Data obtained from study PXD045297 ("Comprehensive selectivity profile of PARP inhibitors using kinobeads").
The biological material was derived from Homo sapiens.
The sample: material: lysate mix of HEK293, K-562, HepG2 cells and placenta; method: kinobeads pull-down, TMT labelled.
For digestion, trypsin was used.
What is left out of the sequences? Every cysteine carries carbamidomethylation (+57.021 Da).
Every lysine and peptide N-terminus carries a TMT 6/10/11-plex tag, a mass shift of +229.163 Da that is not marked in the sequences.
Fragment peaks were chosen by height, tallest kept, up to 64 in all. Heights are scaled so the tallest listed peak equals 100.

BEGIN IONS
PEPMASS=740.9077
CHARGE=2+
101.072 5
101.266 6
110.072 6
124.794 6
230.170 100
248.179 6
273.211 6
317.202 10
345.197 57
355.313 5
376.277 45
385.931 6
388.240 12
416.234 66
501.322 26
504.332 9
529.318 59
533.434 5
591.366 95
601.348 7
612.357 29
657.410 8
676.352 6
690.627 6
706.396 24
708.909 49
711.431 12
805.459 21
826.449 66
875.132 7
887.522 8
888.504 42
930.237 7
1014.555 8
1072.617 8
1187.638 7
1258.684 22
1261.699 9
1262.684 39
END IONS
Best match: DALM(ox)VDSQK
Estimated confidence: 99%
PTMs: oxidation on M4
Calculated mass: 1479.8009 Da
Precursor mass error: -0.0 ppm
Bonds covered: 8 of 8
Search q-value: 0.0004
Taxon: Homo sapiens
Measured neutral mass: 1479.801 Da
Specificity: one end was not made by the enzyme
Residues the ladder does not order: none
Identified fragments: whole tag at 230.170, y3 at 591.366, b6-CH4SO at 826.449, b2 at 416.234, b3 at 529.318, b1 at 345.197, parent-CH4SO(2+) at 708.909, y1 at 376.277, b4-CH4SO at 612.357, a3 at 501.322, y4 at 706.396, y5 at 805.459, a2 at 388.240, a1 at 317.202, y2 at 504.332, y8-CH4SO at 1072.617, b4 at 676.352, imm Q at 101.072